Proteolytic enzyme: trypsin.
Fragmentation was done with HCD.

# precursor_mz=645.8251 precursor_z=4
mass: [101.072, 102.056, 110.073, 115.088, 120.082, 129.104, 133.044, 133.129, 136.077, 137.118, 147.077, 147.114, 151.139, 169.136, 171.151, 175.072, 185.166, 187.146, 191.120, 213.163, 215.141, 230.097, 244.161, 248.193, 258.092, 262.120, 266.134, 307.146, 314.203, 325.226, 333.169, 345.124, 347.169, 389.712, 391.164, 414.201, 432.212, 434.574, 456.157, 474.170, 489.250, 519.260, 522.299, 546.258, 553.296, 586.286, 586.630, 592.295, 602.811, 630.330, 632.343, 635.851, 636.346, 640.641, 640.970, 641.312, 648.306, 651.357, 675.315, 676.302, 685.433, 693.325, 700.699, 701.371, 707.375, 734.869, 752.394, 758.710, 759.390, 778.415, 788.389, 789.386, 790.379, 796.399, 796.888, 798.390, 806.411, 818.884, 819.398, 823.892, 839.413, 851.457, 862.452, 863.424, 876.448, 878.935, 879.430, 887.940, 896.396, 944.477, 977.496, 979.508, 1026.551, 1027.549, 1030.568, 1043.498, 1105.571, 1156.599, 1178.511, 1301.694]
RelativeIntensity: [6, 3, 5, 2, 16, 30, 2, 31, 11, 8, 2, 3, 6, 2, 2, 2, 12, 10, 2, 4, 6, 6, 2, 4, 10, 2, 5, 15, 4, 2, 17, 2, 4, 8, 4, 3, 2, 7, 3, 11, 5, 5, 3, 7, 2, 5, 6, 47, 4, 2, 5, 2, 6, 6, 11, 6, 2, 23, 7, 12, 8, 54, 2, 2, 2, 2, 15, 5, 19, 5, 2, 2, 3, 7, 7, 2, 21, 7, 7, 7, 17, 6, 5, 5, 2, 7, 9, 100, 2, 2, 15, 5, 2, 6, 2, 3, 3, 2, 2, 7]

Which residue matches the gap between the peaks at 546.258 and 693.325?
The gap amounts to 147.067; the matching residue is phenylalanine (F) at residue mass 147.068.

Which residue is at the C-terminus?
Lysine, written K.

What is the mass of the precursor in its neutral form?
It comes to 2579.271 Da, via (m/z − 1.00728) × 4.

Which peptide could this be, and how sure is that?
  SSKENFIPC(cam)SEPVKGTGALRDC(cam)K (0.99)

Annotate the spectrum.
102.06 Imm-E | 120.08 Imm-F | 129.10 y1-H2O | 133.04 Imm-C(cam) | 147.08 a2 | 147.11 y1 | 175.07 b2 | 230.10 internal PC(cam)-CO | 258.09 internal PC(cam) | 262.12 internal NF | 307.15 y2 | 325.23 internal PVK | 345.12 internal PC(cam)S | 347.17 b6²⁺ | 391.16 internal ENF | 414.20 b4-H2O | 432.21 b4 | 434.57 y12³⁺ | 474.17 internal PC(cam)SE | 489.25 y9²⁺ | 519.26 internal KENF | 546.26 b5 | 553.30 y10²⁺ | 592.30 y16³⁺ | 651.36 y12²⁺ | 675.32 b6-H2O | 676.30 b6-NH3 | 693.33 b6 | 758.71 b21³⁺ | 759.39 y14²⁺ | 778.42 a7 | 789.39 b7-NH3 | 806.41 b7 | 839.41 y15²⁺ | 878.94 y16-H2O²⁺ | 879.43 y16-NH3²⁺ | 887.94 y16²⁺ | 944.48 y17²⁺ | 977.50 y9

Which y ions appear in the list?
y1, y2, y9, y10, y12, y14, y15, y16 and y17.